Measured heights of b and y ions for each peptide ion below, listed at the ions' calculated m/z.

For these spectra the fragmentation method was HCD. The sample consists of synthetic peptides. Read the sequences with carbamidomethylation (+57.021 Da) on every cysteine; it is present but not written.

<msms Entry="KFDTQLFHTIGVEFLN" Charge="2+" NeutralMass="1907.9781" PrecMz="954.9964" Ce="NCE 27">
<mass_to_charge>133.061 246.145 391.198 393.213 522.256 559.785 644.838 645.348 678.346 694.372 733.388 758.893 759.901 832.428 880.456 888.970 892.477 1017.515 1029.536 1118.563 1176.605 1231.647 1289.689 1387.737</mass_to_charge>
<ab>12 23 15 12 12 8 15 12 8 27 15 100 19 100 38 81 4 15 12 8 8 12 8 8</ab>
<ann>"y1" "y2" "b3" "y3" "y4" "b9²⁺" "b11²⁺" "y11²⁺" "y6" "b12²⁺" "b6" "b13²⁺" "y13²⁺" "b14²⁺" "b7" "b15²⁺" "y8" "b8" "y9" "b9" "y10" "b10" "y11" "b12"</ann>
</msms>

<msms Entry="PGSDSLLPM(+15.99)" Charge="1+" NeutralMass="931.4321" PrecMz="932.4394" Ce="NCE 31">
<mass_to_charge>155.081 166.053 242.114 263.106 357.140 376.190 444.173 557.257 670.341 767.393</mass_to_charge>
<ab>4 5 17 75 100 23 28 57 98 6</ab>
<ann>"b2" "y1" "b3" "y2" "b4" "y3" "b5" "b6" "b7" "b8"</ann>
</msms>

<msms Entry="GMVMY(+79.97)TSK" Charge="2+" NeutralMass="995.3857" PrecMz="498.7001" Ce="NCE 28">
<mass_to_charge>147.113 189.069 234.145 288.138 335.193 404.669 578.222 709.263 808.331</mass_to_charge>
<ab>3 38 4 11 10 22 41 100 82</ab>
<ann>"y1" "b2" "y2" "b3" "y3" "y6²⁺" "y4" "y5" "y6"</ann>
</msms>

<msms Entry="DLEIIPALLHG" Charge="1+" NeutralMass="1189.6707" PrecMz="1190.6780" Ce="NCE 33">
<mass_to_charge>213.098 229.118 326.182 358.161 439.266 471.245 510.303 584.329 607.356 681.382 720.440 752.419 833.524 865.503 962.567 978.587 1075.651 1115.646</mass_to_charge>
<ab>59 17 20 92 12 72 6 22 100 2 10 14 2 14 1 4 1 4</ab>
<ann>"y2" "b2" "y3" "b3" "y4" "b4" "y5" "b5" "y6" "b6" "y7" "b7" "y8" "b8" "y9" "b9" "y10" "b10"</ann>
</msms>